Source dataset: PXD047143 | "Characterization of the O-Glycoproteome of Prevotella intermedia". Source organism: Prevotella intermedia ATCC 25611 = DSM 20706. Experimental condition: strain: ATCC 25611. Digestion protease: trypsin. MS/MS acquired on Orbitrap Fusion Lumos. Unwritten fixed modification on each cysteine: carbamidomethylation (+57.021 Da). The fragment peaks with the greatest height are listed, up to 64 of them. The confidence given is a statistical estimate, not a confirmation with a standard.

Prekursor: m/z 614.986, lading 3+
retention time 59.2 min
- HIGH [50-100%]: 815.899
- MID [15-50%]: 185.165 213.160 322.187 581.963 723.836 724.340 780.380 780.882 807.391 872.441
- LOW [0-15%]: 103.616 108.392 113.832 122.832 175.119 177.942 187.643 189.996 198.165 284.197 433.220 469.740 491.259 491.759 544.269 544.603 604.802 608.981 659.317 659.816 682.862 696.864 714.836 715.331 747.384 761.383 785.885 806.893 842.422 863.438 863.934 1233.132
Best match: VLAIELFNAAQALEFR, carrying a calcium ion in place of two protons (+37.947 Da) at an undetermined site
Confidence: 0.40
Precursor neutral mass: 1841.936 Da
Fragment assignments:
y1: 175.12
a2: 185.17
b2: 213.16
b3: 284.20
y2: 322.19
y3-H2O: 433.22
y14³⁺: 544.27
y14³⁺ M+1: 544.60
y15³⁺: 581.96
prec-H2O³⁺: 608.98
y12-H2O²⁺: 714.84
y12-NH3²⁺: 715.33
y12²⁺: 723.84
y12²⁺ M+1: 724.34
y13²⁺: 780.38
y13²⁺ M+1: 780.88
y14-H2O²⁺: 806.89
y14-NH3²⁺: 807.39
y14²⁺: 815.90
y15-H2O²⁺: 863.44
y15-NH3²⁺: 863.93
y15²⁺: 872.44